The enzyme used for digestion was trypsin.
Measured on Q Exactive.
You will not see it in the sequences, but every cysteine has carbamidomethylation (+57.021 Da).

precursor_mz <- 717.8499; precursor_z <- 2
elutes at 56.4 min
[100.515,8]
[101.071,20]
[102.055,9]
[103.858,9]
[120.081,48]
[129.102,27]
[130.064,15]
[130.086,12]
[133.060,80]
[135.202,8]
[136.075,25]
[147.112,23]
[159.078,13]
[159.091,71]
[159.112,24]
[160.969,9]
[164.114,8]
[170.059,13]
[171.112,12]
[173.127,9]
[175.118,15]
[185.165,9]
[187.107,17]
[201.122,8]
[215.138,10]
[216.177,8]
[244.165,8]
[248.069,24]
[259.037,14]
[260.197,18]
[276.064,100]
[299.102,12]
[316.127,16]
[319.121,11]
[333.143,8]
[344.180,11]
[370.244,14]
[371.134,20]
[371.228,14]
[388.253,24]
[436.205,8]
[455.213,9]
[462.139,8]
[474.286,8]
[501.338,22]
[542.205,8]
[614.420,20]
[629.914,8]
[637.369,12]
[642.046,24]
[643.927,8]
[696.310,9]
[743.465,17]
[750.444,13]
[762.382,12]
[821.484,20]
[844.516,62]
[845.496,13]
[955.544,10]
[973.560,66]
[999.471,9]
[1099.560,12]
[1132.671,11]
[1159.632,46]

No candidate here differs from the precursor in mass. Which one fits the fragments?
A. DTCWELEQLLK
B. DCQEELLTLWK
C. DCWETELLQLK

Chosen: C (DCWETELLQLK).

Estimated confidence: confident
Annotated peaks: [(276.064, "b2"), (159.091, "imm W"), (973.560, "y8"), (844.516, "y7"), (1159.632, "y9"), (129.102, "y1-H2O"), (248.069, "a2"), (388.253, "y3"), (147.112, "y1"), (501.338, "y4"), (101.071, "imm Q"), (614.420, "y5"), (260.197, "y2"), (743.465, "y6"), (316.127, "int WE"), (370.244, "y3-H2O"), (371.228, "y3-NH3"), (130.086, "y1-NH3"), (344.180, "int TEL"), (955.544, "y8-H2O"), (102.055, "imm E"), (462.139, "b3")]